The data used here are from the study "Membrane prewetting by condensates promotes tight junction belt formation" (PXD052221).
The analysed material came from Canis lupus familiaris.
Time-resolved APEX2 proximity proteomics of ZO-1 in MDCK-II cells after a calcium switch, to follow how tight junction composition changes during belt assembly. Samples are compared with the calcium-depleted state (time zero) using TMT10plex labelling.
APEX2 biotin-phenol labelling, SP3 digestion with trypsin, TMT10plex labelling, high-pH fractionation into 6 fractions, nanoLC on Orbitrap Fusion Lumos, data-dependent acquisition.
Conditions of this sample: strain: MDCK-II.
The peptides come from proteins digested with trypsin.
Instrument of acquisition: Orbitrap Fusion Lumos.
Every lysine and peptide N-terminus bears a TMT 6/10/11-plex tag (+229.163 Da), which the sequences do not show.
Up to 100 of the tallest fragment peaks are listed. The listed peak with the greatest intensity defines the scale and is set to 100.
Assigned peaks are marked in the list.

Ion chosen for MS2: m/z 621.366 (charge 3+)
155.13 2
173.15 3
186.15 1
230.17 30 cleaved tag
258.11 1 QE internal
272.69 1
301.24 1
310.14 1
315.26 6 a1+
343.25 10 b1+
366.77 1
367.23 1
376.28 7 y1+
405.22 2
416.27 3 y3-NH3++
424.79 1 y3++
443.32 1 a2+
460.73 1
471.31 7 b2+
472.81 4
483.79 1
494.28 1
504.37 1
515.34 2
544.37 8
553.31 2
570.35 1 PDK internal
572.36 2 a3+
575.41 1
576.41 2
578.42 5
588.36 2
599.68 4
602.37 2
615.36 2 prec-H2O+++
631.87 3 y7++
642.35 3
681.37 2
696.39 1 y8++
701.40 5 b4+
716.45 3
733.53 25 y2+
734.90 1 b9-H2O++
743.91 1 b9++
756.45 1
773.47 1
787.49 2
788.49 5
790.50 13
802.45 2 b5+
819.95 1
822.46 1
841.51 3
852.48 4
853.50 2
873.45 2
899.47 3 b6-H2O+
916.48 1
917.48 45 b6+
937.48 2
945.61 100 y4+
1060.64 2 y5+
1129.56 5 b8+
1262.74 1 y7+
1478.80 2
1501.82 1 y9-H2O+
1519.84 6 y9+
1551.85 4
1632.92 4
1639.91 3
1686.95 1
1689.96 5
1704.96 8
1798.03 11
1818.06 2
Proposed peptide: LQETTDPDKK - firm
Formula: C73[13C]12H143N16[15N]3O26
Calculated monoisotopic mass: 1861.0765 Da
Intensity explained: 67%
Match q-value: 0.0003
Taxon: Canis lupus
Observed mass: 1861.076 Da
Order not fixed by the main ion series: none